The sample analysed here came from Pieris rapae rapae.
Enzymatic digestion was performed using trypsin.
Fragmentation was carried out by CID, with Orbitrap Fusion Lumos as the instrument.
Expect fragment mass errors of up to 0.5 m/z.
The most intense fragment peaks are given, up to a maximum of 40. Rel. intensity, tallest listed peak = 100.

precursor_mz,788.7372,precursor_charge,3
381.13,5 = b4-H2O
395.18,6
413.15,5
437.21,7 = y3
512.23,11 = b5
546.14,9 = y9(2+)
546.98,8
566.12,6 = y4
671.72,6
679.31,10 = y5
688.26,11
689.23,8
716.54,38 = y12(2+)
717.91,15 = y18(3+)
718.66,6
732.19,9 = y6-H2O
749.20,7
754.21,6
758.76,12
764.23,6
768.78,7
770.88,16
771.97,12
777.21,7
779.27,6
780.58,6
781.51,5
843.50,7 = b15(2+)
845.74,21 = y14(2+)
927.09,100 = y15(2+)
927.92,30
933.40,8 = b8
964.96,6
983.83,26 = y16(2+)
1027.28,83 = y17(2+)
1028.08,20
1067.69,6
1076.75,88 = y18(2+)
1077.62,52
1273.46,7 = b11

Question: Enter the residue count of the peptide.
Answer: Number of residues: 20.

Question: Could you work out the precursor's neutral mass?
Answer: Subtract 1.00728 from the m/z and multiply the result by 3: 2363.190 Da.

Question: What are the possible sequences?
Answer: VLVSLYEEPDKPEDALEYVR 99%